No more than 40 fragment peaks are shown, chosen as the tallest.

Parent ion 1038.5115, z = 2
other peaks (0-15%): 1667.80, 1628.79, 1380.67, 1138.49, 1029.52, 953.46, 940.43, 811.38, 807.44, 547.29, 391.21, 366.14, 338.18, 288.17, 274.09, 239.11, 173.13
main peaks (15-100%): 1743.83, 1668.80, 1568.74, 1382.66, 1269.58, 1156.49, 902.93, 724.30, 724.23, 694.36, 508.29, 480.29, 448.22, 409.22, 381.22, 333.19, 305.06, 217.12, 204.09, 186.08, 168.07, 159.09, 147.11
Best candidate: AVTHVGMDESEIIFVDWK
Confidence in the match: 99%
Modifications: none; Calculated monoisotopic mass: 2075.0034 Da; Precursor mass error: +2.4 ppm; Explained intensity: 63%; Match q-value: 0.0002; Neutral mass: 2075.008 Da; Stretches of unproven order: A1-V2, G6-M7, E9-E11
Annotated peaks: y1 147.11, y2 333.19, y3 448.22, y4 547.29, y5 694.36, y6 807.44, y11 1380.67, y13 1568.74, y14 1667.80, y15++ 902.93, y16++ 953.46, b4 409.22, b5 508.29, b8 811.38, b11 1156.49, b12 1269.58, b13 1382.66, b15 1628.79, b16 1743.83, b4-H2O 391.21, b11-H2O 1138.49, a4 381.22, a5 480.29, internal TH 239.11, internal VTH 338.18, imm W 159.09, y14 iso1 1668.80

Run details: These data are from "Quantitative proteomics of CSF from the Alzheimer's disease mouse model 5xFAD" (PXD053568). The analysed material came from Mus musculus. The protease here was trypsin. The spectra come from Q Exactive HF, and fragmentation was by HCD.